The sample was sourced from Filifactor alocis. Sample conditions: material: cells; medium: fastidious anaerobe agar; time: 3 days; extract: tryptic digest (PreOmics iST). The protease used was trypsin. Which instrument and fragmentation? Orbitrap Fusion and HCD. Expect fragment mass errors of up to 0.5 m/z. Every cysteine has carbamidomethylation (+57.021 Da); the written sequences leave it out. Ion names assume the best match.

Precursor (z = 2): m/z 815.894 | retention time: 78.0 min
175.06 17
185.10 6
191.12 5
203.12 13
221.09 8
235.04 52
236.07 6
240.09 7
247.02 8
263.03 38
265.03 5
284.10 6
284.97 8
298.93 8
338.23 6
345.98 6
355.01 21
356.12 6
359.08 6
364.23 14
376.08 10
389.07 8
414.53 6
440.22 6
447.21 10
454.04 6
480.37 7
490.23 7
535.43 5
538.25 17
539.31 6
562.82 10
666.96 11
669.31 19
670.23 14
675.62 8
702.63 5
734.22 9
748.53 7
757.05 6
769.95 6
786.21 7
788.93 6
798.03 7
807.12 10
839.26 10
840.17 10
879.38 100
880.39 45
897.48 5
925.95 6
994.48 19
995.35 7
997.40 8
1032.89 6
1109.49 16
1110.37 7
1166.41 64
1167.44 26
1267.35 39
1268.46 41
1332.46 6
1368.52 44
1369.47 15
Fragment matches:
175.06: y1+
338.23: y2+
538.25: y4+
669.31: y5+
879.38: y7+
440.22: y7++
994.48: y8+
1109.49: y9+
1166.41: y10+
1267.35: y11+
1368.52: y12+
263.03: b2+
364.23: b3+
345.98: b3-H2O+
447.21: b4-H2O+
734.22: b7-H2O+
235.04: a2+
807.12: precursor-H2O++
539.31: y4+ isotope
880.39: y7+ isotope
995.35: y8+ isotope
1110.37: y9+ isotope
1167.44: y10+ isotope
1369.47: y12+ isotope
Proposed peptide: VYTTGDDPIMSLYR (high)
Mods: none | Elemental formula: C72H111N17O24S | Protein match: Copper amine oxidase domain protein (HMPREF0389_00721, D6GPU8) | Position in protein: 295-308 | Taxon: Filifactor alocis | Measured neutral mass: 1629.773 Da